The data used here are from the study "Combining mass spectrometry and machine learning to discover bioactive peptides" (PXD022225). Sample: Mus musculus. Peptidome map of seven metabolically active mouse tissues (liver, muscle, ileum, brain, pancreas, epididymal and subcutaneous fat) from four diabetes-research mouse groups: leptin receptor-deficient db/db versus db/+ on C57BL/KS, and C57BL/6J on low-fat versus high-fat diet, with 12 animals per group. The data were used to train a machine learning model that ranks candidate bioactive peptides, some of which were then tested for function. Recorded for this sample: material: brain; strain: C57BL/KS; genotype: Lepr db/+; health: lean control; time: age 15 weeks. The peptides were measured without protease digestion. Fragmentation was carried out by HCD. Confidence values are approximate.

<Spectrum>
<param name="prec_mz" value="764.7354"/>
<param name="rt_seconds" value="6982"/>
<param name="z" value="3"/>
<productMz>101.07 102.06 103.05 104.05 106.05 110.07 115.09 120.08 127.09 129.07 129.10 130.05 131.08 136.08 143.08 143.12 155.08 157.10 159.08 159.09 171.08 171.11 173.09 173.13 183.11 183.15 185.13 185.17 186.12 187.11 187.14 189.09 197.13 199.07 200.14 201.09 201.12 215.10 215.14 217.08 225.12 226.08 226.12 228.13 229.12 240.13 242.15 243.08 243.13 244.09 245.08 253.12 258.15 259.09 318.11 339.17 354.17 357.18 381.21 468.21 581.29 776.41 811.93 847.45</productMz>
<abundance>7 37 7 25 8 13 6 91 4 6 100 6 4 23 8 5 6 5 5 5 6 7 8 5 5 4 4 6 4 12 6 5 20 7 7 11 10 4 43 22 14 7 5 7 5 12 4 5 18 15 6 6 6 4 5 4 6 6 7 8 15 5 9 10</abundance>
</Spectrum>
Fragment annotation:
immonium Q: 101.07
a1: 102.06
immonium M: 104.05
y1: 106.05
immonium F: 120.08
a2: 215.14
b2-H2O: 225.12
b2: 243.13
y2: 253.12
int(AMD): 318.11
int(LEN-H2O): 339.17
b3-H2O: 354.17
int(LEN): 357.18
y3: 381.21
b4-H2O: 468.21
y5: 581.29
y13(2+): 776.41
y14(2+): 811.93
y15(2+): 847.45
Potential peptides:
- ELENLAAMDLELQKIAEKFS: 0.90
Mods: none
Monoisotopic mass: 2291.1719 Da
Precursor error: +5.4 ppm
Intensity explained: 43%
Cleavages seen: 8 of 19
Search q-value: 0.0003
From protein: Secretogranin-1 (Chgb, P16014)
Location: 655-674
Taxon: Mus musculus
Observed mass: 2291.184 Da
Residues whose order the peaks leave open: E1-L2, E3-L5, M8-I15, A16-E17